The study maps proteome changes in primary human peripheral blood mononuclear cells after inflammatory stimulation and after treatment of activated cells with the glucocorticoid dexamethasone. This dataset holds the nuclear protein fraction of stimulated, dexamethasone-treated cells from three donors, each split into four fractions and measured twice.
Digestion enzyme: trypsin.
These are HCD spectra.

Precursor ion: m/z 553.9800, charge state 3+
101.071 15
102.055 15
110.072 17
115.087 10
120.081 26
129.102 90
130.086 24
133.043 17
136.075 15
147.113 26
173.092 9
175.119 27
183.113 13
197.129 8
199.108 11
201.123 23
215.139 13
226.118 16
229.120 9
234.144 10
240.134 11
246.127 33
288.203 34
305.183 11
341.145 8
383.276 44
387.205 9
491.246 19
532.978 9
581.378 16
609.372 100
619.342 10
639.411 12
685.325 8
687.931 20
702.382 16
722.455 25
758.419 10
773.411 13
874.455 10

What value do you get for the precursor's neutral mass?
In daltons, 1658.918, from (m/z − 1.00728) × 3.

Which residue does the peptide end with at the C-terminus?
That is lysine (K).

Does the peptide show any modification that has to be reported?
Yes, the peptide carries oxidation on M9.

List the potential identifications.
- RIIPEITAM(+15.99)KADASK, probability 0.90

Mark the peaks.
y_1+ (147.113), y_2+ (234.144), y_3+ (305.183), y_5+ (491.246), y_5++ (246.127), y_6+ (619.342), b_3+ (383.276), b_5+ (609.372), b_6+ (722.455), y_1-H2O+ (129.102), y_1-NH3+ (130.086), y_7-CH4SO+ (702.382), y_8-CH4SO+ (773.411), a_5+ (581.378), Imm-E (102.055)